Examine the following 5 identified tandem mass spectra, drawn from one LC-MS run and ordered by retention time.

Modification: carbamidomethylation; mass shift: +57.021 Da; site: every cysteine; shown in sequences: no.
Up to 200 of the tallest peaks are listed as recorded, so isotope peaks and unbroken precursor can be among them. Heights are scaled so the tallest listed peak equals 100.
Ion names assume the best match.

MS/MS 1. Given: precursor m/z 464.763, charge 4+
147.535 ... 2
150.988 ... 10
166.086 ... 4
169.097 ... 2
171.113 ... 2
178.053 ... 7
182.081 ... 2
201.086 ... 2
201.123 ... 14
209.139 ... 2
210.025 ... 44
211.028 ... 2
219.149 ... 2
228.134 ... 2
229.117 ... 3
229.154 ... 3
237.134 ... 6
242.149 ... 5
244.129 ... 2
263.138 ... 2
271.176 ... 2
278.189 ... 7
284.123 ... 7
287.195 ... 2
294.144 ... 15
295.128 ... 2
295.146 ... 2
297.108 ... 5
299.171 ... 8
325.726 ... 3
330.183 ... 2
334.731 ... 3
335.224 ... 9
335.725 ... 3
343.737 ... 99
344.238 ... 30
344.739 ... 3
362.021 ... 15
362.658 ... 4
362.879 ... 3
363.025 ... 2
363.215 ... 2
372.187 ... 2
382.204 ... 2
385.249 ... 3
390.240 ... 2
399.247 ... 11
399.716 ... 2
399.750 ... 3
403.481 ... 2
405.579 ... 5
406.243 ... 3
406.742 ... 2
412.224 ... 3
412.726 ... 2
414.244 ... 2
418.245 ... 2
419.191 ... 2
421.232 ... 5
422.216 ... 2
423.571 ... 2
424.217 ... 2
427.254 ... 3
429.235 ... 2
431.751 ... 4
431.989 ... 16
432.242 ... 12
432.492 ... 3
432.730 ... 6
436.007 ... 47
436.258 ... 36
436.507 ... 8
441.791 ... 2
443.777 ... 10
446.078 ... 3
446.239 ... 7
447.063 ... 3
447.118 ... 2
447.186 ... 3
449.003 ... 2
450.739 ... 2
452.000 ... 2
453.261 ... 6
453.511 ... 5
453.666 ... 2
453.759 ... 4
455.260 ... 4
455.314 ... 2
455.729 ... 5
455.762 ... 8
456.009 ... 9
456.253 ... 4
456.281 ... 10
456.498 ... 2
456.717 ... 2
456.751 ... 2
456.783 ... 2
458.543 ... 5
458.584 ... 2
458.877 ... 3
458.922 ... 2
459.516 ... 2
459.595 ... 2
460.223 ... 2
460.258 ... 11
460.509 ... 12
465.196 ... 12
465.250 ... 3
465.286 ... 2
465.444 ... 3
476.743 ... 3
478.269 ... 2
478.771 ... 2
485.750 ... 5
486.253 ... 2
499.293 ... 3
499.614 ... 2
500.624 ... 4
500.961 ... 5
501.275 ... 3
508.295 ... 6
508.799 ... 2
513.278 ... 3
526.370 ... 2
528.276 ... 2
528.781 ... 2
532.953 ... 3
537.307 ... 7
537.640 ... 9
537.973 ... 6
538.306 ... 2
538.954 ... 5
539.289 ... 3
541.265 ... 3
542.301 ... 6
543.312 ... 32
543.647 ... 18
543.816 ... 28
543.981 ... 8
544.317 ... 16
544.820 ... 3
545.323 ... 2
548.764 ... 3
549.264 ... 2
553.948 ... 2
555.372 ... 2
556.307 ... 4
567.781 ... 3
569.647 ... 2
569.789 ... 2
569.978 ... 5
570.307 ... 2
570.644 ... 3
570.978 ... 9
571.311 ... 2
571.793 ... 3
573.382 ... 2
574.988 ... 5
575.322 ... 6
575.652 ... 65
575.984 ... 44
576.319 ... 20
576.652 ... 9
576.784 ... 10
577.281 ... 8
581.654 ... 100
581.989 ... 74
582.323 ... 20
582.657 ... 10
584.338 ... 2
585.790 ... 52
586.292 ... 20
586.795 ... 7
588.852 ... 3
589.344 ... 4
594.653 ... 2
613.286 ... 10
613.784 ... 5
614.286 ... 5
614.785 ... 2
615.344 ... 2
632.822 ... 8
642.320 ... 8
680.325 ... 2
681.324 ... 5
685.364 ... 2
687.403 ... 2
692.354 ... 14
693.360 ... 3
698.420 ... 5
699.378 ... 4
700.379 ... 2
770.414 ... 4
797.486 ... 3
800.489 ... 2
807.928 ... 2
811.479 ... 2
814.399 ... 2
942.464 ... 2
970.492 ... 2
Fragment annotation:
- y6++, 343.737
- y8++, 443.777
- y9++, 508.295
- y10+++, 362.879
- y11+++, 405.579
- y13+++, 500.624
- y14+++, 543.312
- y15++++, 436.007
- b2+, 229.117
- b4+, 513.278
- b5+, 642.320
- b6+, 770.414
- b7++, 421.232
- b8+, 970.492
- b8++, 485.750
- b10++, 585.790
- b14+++, 532.953
- b15+++, 575.652
- y5-NH3++, 271.176
- y6-NH3++, 335.224
- y9-H2O++, 499.293
- b7-H2O++, 412.224
- b8-H2O++, 476.743
- b10-H2O++, 576.784
- a2+, 201.123
- p-H2O++++, 460.258
- p-NH3++++, 460.509
- REK internal, 414.244
- QREK internal, 542.301
- y6-NH3++ iso1, 335.725
- y6++ iso1, 344.238
- y6++ iso2, 344.739
- y10+++ iso1, 363.215
- b7-H2O++ iso1, 412.726
- y15++++ iso1, 436.258
- y15++++ iso2, 436.507
- b8++ iso1, 486.253
- y13+++ iso1, 500.961
- y9++ iso1, 508.799
- y14+++ iso1, 543.647
- y14+++ iso2, 543.981
- y14+++ iso3, 544.317
- b15+++ iso1, 575.984
- b15+++ iso2, 576.319
- b15+++ iso3, 576.652
- b10-H2O++ iso1, 577.281
- b10++ iso1, 586.292
- b10++ iso2, 586.795
Match: DLQREKAEAEKRAAKL
Est. probability: 99%
PTMs: none; Share of listed intensity explained: 45%; Bond coverage: 11 of 15; Taxon: Chlamydomonas reinhardtii; Observed mass: 1855.023 Da

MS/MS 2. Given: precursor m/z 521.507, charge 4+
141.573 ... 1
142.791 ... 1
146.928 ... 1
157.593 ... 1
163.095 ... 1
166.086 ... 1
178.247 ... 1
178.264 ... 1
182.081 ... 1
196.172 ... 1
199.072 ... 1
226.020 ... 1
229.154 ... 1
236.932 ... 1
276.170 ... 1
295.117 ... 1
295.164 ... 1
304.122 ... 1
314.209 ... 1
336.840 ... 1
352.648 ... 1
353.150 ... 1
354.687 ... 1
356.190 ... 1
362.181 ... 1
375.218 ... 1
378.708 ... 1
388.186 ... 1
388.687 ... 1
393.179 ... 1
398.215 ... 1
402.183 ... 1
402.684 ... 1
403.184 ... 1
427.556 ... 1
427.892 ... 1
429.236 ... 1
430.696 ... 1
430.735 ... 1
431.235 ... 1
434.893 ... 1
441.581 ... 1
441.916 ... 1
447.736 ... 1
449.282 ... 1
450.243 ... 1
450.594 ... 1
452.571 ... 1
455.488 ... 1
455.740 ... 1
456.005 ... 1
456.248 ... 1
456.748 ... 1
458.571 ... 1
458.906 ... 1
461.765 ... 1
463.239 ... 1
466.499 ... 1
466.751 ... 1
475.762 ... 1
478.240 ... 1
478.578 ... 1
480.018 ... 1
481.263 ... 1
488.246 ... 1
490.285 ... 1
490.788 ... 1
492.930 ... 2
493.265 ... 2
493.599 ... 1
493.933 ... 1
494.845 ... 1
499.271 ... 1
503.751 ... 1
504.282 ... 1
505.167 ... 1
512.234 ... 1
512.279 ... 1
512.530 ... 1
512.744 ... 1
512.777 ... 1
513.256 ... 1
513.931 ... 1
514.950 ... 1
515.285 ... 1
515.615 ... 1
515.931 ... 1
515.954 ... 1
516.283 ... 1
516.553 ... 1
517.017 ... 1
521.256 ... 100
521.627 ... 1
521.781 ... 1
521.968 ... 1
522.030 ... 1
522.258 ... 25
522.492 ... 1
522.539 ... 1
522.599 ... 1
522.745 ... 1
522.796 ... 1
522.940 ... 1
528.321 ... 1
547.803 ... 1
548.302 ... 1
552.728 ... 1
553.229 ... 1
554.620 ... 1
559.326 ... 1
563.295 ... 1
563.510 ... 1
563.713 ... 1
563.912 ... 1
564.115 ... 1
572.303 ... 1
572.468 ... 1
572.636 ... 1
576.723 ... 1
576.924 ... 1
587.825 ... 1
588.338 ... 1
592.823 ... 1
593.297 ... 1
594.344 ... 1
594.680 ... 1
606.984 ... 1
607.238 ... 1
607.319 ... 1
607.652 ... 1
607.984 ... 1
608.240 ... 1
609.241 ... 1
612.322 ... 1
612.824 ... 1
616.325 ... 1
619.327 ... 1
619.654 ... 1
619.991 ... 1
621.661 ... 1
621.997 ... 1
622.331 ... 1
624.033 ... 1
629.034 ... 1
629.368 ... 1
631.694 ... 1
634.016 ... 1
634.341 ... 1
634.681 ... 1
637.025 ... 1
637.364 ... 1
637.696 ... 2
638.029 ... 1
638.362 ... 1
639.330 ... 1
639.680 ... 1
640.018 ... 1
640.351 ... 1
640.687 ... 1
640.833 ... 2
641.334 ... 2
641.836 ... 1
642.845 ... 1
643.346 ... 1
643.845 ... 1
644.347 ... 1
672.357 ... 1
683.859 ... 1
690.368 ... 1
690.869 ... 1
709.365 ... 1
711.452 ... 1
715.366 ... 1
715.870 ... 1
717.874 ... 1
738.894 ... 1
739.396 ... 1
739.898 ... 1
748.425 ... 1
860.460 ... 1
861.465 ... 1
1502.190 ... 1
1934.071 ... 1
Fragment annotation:
- y1+, 182.081
- y8++, 490.285
- y9++, 547.803
- y10++, 612.322
- y11++, 640.833
- y11+++, 427.556
- y12++, 690.368
- y13++, 738.894
- y13+++, 492.930
- b5+, 607.238
- b5++, 304.122
- b6++, 352.648
- b7++, 402.183
- b8++, 430.696
- b10++, 552.728
- b5-H2O++, 295.117
- b7-H2O++, 393.179
- b6++ iso1, 353.150
- b7++ iso1, 402.684
- b7++ iso2, 403.184
- y11+++ iso1, 427.892
- y13+++ iso1, 493.265
- y13+++ iso2, 493.599
- y13+++ iso3, 493.933
- y9++ iso1, 548.302
- b10++ iso1, 553.229
- y10++ iso1, 612.824
- y11++ iso1, 641.334
- y11++ iso2, 641.836
- y12++ iso1, 690.869
- y13++ iso1, 739.396
- y13++ iso2, 739.898
Match: KM[Oxidation]DSEPVGEDLRSTIRAY
Est. probability: 90%
PTMs: oxidation on M2; Share of listed intensity explained: 9%; Bond coverage: 7 of 17; Taxon: Chlamydomonas reinhardtii; Observed mass: 2081.999 Da

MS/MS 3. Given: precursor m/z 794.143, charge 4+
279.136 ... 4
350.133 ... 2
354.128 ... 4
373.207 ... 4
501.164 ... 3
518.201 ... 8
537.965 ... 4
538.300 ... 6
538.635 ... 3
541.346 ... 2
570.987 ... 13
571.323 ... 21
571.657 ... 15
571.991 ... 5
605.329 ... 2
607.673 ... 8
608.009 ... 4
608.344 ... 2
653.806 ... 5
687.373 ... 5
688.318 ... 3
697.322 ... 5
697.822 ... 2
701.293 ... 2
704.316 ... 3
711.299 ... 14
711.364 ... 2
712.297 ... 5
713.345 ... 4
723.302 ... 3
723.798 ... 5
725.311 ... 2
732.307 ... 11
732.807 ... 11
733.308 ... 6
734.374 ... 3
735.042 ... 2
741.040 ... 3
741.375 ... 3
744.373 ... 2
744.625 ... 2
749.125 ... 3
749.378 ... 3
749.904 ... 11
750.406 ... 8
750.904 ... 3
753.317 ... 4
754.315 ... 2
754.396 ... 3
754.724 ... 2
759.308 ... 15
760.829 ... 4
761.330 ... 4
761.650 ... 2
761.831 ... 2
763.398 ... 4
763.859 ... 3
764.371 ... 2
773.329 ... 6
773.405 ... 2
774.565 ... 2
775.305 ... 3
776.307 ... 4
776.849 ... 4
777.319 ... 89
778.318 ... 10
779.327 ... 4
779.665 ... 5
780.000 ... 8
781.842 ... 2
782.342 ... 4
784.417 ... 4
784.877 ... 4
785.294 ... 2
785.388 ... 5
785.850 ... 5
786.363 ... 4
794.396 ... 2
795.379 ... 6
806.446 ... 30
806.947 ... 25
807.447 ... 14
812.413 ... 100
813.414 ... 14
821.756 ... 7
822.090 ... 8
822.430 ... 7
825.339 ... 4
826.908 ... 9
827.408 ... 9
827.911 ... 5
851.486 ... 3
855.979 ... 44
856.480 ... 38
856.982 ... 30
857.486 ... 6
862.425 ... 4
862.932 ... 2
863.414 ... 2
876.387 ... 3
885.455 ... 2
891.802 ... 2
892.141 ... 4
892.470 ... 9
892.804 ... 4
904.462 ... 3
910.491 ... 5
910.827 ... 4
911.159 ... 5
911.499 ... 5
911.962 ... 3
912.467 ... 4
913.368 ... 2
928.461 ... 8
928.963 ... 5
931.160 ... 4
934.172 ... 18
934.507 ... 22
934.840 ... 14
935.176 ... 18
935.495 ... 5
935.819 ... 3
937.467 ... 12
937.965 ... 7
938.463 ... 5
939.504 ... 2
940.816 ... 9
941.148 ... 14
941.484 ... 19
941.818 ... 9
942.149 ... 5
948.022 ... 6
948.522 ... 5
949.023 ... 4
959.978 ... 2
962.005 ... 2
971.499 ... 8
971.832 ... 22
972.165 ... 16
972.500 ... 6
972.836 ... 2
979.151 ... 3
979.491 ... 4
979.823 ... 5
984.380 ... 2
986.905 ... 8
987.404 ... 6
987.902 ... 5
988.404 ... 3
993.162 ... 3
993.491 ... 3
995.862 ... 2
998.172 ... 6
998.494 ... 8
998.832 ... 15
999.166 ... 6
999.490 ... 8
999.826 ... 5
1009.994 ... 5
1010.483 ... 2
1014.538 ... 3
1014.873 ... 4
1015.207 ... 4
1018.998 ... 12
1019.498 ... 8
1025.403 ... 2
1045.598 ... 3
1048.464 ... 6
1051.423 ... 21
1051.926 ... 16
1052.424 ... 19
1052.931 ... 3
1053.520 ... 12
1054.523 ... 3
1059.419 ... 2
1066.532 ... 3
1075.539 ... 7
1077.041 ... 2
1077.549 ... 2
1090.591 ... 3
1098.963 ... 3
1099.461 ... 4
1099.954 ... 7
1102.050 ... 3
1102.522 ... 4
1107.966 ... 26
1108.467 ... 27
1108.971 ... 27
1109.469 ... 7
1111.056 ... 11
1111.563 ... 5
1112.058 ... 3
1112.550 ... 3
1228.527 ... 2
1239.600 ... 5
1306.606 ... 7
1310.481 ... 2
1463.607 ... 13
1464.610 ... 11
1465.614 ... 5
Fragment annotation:
- y3+, 354.128
- y4+, 501.164
- y6+, 711.299
- y7+, 825.339
- y13+, 1463.607
- b14++, 749.904
- b15++, 806.446
- b15+++, 537.965
- b16++, 855.979
- b16+++, 570.987
- b18++, 948.022
- b23+++, 821.756
- b25+++, 891.802
- b26+++, 940.816
- b27+++, 979.151
- b28+++, 998.172
- b18-NH3++, 939.504
- b15+++ iso1, 538.300
- b15+++ iso2, 538.635
- b16+++ iso1, 571.323
- b16+++ iso2, 571.657
- b16+++ iso3, 571.991
- y6+ iso1, 712.297
- b14++ iso1, 750.406
- b14++ iso2, 750.904
- b15++ iso1, 806.947
- b15++ iso2, 807.447
- b23+++ iso1, 822.090
- b23+++ iso2, 822.430
- b16++ iso1, 856.480
- b16++ iso2, 856.982
- b16++ iso3, 857.486
- b25+++ iso1, 892.141
- b25+++ iso2, 892.470
- b25+++ iso3, 892.804
- b26+++ iso1, 941.148
- b26+++ iso2, 941.484
- b26+++ iso3, 941.818
- b18++ iso1, 948.522
- b18++ iso2, 949.023
- b27+++ iso1, 979.491
- b27+++ iso2, 979.823
- y13+ iso1, 1464.610
- y13+ iso2, 1465.614
Match: VVRPQESGKGFELAIVPSPNQDNPLM[Oxidation]DGY
Est. probability: 90%
PTMs: oxidation on M26; Share of listed intensity explained: 30%; Bond coverage: 10 of 28; Taxon: Chlamydomonas reinhardtii; Observed mass: 3172.543 Da

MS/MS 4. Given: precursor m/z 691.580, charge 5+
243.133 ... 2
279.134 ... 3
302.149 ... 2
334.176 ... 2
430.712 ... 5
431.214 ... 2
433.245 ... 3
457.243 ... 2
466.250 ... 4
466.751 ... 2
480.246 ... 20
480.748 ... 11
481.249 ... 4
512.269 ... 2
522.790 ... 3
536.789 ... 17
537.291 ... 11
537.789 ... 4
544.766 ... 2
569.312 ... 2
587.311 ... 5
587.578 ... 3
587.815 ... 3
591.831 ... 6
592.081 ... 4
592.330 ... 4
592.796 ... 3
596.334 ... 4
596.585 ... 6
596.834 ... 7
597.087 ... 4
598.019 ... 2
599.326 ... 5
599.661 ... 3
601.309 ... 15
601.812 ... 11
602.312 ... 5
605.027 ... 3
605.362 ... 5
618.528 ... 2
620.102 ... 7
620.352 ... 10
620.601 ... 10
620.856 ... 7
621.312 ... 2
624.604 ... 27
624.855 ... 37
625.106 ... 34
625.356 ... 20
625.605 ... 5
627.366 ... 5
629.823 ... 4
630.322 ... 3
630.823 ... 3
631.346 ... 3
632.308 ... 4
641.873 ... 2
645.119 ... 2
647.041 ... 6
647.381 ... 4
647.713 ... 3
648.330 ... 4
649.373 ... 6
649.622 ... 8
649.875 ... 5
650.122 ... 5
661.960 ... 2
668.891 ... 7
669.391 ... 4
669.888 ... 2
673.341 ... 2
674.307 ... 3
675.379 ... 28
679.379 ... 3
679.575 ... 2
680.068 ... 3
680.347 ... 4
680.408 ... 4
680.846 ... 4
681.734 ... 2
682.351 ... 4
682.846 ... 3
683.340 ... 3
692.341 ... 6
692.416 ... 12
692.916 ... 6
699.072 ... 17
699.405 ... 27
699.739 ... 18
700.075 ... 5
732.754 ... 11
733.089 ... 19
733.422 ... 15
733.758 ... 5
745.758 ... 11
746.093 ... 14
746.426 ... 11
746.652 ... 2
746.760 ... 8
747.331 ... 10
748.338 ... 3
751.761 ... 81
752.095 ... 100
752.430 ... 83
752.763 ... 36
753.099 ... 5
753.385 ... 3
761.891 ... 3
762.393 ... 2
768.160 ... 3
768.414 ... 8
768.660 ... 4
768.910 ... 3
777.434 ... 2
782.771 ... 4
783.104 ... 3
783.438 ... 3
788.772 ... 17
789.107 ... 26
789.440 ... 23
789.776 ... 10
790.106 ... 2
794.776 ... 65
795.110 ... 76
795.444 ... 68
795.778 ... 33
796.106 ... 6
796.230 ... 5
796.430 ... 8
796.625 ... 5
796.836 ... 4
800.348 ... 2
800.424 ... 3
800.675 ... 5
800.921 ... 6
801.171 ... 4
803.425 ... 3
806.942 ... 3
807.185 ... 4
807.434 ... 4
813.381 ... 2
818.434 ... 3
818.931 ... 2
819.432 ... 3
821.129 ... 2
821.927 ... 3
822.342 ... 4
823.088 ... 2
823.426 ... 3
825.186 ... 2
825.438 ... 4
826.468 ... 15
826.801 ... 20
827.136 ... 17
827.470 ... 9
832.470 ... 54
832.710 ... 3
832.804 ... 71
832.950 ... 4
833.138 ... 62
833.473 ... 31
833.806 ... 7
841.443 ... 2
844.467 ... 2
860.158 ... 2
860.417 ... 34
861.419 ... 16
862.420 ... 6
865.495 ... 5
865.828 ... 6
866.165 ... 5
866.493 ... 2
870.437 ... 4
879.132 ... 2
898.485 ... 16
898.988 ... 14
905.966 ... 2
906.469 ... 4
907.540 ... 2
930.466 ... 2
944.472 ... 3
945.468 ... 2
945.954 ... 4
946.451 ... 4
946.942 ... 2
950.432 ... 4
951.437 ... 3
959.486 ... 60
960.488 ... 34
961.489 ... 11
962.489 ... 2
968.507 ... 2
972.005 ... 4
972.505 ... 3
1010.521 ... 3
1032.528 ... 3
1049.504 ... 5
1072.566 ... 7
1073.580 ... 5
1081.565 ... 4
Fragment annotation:
- y14++, 668.891
- y18+++, 598.019
- y19+++, 647.041
- y20+++, 680.068
- y21+++, 699.072
- y22+++, 732.754
- y23+++, 751.761
- y24+++, 794.776
- y25+++, 832.470
- y26+++, 865.495
- b5+, 632.308
- b6+, 747.331
- b7+, 860.417
- b7++, 430.712
- b8+, 959.486
- b8++, 480.246
- b9+, 1072.566
- b9++, 536.789
- b10++, 601.309
- b11++, 629.823
- b12++, 680.347
- b6-CH4SO+, 683.340
- b10-NH3++, 592.796
- b11-NH3++, 621.312
- IE internal, 243.133
- b7++ iso1, 431.214
- b8++ iso1, 480.748
- b8++ iso2, 481.249
- b9++ iso1, 537.291
- b9++ iso2, 537.789
- b10++ iso1, 601.812
- b10++ iso2, 602.312
- b11++ iso1, 630.322
- b11++ iso2, 630.823
- y19+++ iso1, 647.381
- y19+++ iso2, 647.713
- y14++ iso1, 669.391
- y14++ iso2, 669.888
- y20+++ iso1, 680.408
- b12++ iso1, 680.846
- y21+++ iso1, 699.405
- y21+++ iso2, 699.739
- y21+++ iso3, 700.075
- y22+++ iso1, 733.089
- y22+++ iso2, 733.422
- y22+++ iso3, 733.758
- b6+ iso1, 748.338
- y23+++ iso1, 752.095
- y23+++ iso2, 752.430
- y23+++ iso3, 752.763
- y24+++ iso1, 795.110
- y24+++ iso2, 795.444
- y24+++ iso3, 795.778
- y25+++ iso1, 832.804
- y25+++ iso2, 833.138
- y25+++ iso3, 833.473
- b7+ iso1, 861.419
- b7+ iso2, 862.420
- y26+++ iso1, 865.828
- y26+++ iso2, 866.165
- y26+++ iso3, 866.493
- b8+ iso1, 960.488
- b8+ iso2, 961.489
- b8+ iso3, 962.489
Match: KEM[Oxidation]NIDLVIEGTGVFIDKVGAGKHIQAGASKVL
Est. probability: 90%
PTMs: oxidation on M3; Share of listed intensity explained: 61%; Bond coverage: 12 of 32; Taxon: Chlamydomonas reinhardtii; Observed mass: 3452.864 Da

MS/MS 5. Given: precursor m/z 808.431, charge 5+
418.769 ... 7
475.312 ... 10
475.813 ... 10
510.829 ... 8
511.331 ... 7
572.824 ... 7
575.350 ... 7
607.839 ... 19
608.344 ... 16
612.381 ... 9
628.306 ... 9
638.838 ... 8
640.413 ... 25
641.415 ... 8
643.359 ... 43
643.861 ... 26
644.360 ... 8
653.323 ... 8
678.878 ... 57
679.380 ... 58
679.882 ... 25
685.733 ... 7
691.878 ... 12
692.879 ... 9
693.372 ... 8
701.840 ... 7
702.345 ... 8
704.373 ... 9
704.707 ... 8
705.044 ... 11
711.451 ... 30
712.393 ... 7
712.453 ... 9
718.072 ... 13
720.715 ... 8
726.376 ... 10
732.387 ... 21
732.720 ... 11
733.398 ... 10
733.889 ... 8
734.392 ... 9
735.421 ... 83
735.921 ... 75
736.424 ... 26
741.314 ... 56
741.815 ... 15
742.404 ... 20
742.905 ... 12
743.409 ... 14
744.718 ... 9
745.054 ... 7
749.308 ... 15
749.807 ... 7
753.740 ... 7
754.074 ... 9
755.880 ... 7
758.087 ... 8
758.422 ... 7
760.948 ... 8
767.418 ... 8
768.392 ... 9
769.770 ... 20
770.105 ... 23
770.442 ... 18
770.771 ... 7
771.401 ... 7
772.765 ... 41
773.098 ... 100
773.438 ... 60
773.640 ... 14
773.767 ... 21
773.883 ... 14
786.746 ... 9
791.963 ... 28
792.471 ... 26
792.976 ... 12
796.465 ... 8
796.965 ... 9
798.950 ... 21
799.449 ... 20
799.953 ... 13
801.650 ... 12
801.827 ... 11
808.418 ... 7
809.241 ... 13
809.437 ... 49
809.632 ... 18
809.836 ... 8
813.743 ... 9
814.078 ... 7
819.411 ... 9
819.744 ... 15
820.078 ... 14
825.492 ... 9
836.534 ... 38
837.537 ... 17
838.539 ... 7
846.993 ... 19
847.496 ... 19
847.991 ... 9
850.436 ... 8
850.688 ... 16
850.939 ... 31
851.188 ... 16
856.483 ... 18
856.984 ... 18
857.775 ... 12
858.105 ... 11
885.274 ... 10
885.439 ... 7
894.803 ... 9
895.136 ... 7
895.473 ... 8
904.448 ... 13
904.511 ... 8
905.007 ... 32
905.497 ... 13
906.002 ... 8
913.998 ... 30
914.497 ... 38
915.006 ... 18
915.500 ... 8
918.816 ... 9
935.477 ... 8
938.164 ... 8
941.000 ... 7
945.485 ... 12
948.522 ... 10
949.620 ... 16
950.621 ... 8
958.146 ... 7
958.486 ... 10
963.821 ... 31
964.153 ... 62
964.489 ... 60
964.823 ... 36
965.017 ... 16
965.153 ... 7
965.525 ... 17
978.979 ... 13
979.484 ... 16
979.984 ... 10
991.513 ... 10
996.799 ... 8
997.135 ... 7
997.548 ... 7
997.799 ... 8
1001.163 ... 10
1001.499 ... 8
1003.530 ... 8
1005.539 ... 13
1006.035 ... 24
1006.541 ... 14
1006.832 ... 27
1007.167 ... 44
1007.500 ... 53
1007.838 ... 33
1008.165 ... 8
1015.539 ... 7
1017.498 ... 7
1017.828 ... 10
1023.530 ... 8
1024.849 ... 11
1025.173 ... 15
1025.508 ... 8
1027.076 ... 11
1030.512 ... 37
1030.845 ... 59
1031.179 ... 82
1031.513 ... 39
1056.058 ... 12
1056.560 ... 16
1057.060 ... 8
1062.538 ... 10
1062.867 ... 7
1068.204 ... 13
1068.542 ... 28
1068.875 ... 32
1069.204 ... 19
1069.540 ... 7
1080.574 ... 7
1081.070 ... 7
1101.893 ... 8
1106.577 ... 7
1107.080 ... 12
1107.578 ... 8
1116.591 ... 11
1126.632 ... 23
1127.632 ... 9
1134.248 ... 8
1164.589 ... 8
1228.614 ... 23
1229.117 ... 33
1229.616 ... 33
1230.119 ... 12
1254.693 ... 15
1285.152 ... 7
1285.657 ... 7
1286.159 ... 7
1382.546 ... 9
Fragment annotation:
- y10++, 607.839
- y11++, 643.359
- y12++, 678.878
- y13++, 735.421
- y14++, 791.963
- y15++, 856.483
- y16++, 913.998
- y27+++, 963.821
- y28+++, 1006.832
- y29+++, 1030.512
- y30+++, 1068.204
- b6+, 640.413
- b8+, 836.534
- b8++, 418.769
- b9+, 949.620
- b9++, 475.312
- b10++, 510.829
- b11++, 575.350
- b15++, 760.948
- b16++, 796.465
- b17++, 846.993
- b18++, 904.511
- b20++, 1005.539
- b21++, 1056.058
- b21+++, 704.373
- b22++, 1106.577
- b24++, 1228.614
- b24+++, 819.411
- b25++, 1285.152
- b26+++, 894.803
- b30+++, 1003.530
- y18-H2O++, 1006.035
- y21-H2O++, 1164.589
- b9++ iso1, 475.813
- b10++ iso1, 511.331
- y10++ iso1, 608.344
- b6+ iso1, 641.415
- y11++ iso1, 643.861
- y11++ iso2, 644.360
- y12++ iso1, 679.380
- y12++ iso2, 679.882
- b21+++ iso1, 704.707
- b21+++ iso2, 705.044
- y13++ iso1, 735.921
- y13++ iso2, 736.424
- y14++ iso1, 792.471
- y14++ iso2, 792.976
- b16++ iso1, 796.965
- b24+++ iso1, 819.744
- b24+++ iso2, 820.078
- b8+ iso1, 837.537
- b8+ iso2, 838.539
- b17++ iso1, 847.496
- b17++ iso2, 847.991
- y15++ iso1, 856.984
- b26+++ iso1, 895.136
- b26+++ iso2, 895.473
- y16++ iso1, 914.497
- y16++ iso2, 915.006
- y16++ iso3, 915.500
- b9+ iso1, 950.621
- y27+++ iso1, 964.153
- y27+++ iso2, 964.489
- y27+++ iso3, 964.823
- y18-H2O++ iso1, 1006.541
- y28+++ iso1, 1007.167
- y28+++ iso2, 1007.500
- y28+++ iso3, 1007.838
- y29+++ iso1, 1030.845
- y29+++ iso2, 1031.179
- y29+++ iso3, 1031.513
- b21++ iso1, 1056.560
- b21++ iso2, 1057.060
- y30+++ iso1, 1068.542
- y30+++ iso2, 1068.875
- y30+++ iso3, 1069.204
- b22++ iso1, 1107.080
- b22++ iso2, 1107.578
- b24++ iso1, 1229.117
- b24++ iso2, 1229.616
- b24++ iso3, 1230.119
- b25++ iso1, 1285.657
- b25++ iso2, 1286.159
Match: VTRGLIPVLAEGSARATDSDTTDEILAAAIEHAKRARY
Est. probability: 99%
PTMs: none; Share of listed intensity explained: 55%; Bond coverage: 19 of 37; Taxon: Chlamydomonas reinhardtii; Observed mass: 4037.119 Da

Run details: The sample analysed here came from Chlamydomonas reinhardtii. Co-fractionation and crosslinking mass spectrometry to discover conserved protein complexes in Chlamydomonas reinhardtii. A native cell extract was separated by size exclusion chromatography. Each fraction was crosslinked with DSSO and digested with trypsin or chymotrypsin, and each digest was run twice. The enzyme used for digestion was chymotrypsin. Spectra were acquired by CID fragmentation; the instrument was Orbitrap Fusion Lumos.